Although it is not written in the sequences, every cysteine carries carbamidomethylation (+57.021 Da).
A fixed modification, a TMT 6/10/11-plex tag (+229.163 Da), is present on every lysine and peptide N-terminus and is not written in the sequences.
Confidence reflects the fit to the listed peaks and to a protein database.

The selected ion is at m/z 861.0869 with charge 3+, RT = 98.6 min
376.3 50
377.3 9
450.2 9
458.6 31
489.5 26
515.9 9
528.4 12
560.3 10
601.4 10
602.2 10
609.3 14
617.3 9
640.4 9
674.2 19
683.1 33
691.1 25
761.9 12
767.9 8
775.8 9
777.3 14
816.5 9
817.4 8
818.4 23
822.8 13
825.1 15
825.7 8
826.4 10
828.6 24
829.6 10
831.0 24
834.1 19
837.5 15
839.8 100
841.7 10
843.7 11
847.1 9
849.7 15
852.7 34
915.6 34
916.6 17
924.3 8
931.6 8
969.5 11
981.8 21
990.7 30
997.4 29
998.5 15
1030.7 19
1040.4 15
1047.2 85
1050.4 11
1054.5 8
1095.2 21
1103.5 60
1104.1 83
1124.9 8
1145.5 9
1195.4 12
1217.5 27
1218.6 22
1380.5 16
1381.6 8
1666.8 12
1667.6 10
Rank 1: CNICGYGYYGNDPTDLIK
Match probability: 99%
Modified residues: only the fixed ones
Formula: C108[13C]8H175N25[15N]2O35S2
Mass error: -0.2 ppm
Intensity explained: 54%
Bond coverage: 12 of 17
From protein: Zinc finger transcription factor Trps1 (TRPS1, Q9UHF7)
Protein positions: 224-241
Ions assigned: 376.3 [y1], 489.5 [y2], 602.2 [y3], 818.4 [y5], 915.6 [y6], 458.6 [y6(2+)], 1030.7 [y7], 515.9 [y7(2+)], 601.4 [y9(2+)], 683.1 [y10(2+)], 617.3 [b3], 777.3 [b4], 997.4 [b6], 1054.5 [b7], 1217.5 [b8], 1380.5 [b9], 691.1 [b9(2+)], 1666.8 [b12], 834.1 [b12(2+)], 990.7 [b15(2+)], 1047.2 [b16(2+)], 1103.5 [b17(2+)], 825.1 [b12-H2O(2+)], 825.7 [b12-NH3(2+)], 969.5 [a6], 377.3 [y1+i], 916.6 [y6+i], 998.5 [b6+i], 1218.6 [b8+i], 1381.6 [b9+i], 1667.6 [b12+i]

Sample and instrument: The biological source of the sample is Homo sapiens. Sample conditions: fraction: 5. Protease: trypsin. Mass spectrometer: Orbitrap Fusion Lumos. Fragmentation method: CID. Low-resolution MS/MS; allow 0.5 m/z on fragment masses.